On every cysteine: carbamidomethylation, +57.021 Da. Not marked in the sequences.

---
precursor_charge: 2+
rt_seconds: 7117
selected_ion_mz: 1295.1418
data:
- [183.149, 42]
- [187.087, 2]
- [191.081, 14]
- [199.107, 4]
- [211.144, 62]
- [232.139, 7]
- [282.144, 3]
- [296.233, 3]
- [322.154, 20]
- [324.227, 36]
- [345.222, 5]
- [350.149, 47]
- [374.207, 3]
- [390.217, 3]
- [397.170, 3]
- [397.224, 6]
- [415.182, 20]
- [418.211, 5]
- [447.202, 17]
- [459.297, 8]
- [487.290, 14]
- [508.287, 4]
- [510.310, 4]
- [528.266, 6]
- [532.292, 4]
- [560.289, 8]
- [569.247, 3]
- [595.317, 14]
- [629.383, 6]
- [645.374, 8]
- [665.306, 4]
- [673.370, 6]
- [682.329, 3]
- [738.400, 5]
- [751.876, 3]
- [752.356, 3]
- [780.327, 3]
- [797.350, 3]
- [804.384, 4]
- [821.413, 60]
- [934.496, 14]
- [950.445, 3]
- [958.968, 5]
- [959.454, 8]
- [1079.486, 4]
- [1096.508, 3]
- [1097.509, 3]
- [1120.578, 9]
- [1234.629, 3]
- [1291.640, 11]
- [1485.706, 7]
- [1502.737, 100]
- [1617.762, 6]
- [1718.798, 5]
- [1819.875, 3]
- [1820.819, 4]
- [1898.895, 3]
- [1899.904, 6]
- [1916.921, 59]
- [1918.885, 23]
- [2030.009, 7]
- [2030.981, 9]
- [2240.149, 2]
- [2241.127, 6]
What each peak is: y13 at 1502.737, int(PI) at 211.144, y7 at 821.413, y17 at 1916.921, b2 at 350.149, int(PI-CO) at 183.149, int(PIL) at 324.227, a2 at 322.154, int(PTTD) at 415.182, b3 at 447.202, y5 at 595.317, y8 at 934.496, y11 at 1291.640, y9 at 1120.578, a5 at 645.374, b4 at 560.289, y13-NH3 at 1485.706, y2 at 232.139, y18 at 2030.009, y17-NH3 at 1899.904, b5 at 673.370, y14 at 1617.762, int(WPI) at 397.224, y17++ at 958.968, y15 at 1718.798, y3 at 345.222, int(PT) at 199.107, y4 at 508.287, y7-NH3 at 804.384, a4 at 532.292, int(WPIL) at 510.310, y10 at 1234.629, int(PNGNWL) at 682.329, y17-H2O at 1898.895, y16 at 1819.875, y17-NH3++ at 950.445, y13++ at 751.876, int(PNGNW) at 569.247, y20 at 2240.149
Ranked matches: {"YWPILPTTDPNGNWLPESYIGR": "uncertain", "YWPIIPTTDPNGNWLPESYIGR": "uncertain"}
Precursor neutral mass: 2588.269 Da

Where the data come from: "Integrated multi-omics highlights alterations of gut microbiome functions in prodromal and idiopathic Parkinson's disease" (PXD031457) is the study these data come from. Sample details: organism: human gut metagenome; material: feces. Cleaved with trypsin. Instrument | Q Exactive HF.